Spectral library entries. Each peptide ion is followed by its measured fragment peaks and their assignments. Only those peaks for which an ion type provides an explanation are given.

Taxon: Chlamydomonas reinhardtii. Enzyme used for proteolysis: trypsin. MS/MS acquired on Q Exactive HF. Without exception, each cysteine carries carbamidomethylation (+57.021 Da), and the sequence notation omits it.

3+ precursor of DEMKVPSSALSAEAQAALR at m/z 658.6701
175.119; 130 = y1
217.085; 30 = a2
272.126; 25 = int PSS
288.205; 55 = y2
430.283; 66 = y4
558.336; 188 = y5
629.371; 390 = y6
758.413; 623 = y7
829.448; 367 = y8
856.404; 167 = b8-H2O
916.478; 1000 = y9
945.434; 288 = b9
Probability correct: 99%

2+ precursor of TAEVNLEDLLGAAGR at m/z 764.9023
145.097; 27 = a2
173.092; 78 = b2
302.134; 171 = b3
431.238; 149 = y5
544.310; 237 = y6
772.434; 498 = y8
1014.541; 678 = y10
1128.596; 1000 = y11
Probability correct: 99%

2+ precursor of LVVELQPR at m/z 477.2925
175.119; 151 = y1
185.164; 116 = a2
213.160; 69 = b2
255.144; 47 = y2-NH3
257.159; 26 = y4(2+)
272.171; 55 = y2
513.312; 185 = y4
642.357; 256 = y5
741.425; 1000 = y6
Probability correct: 95%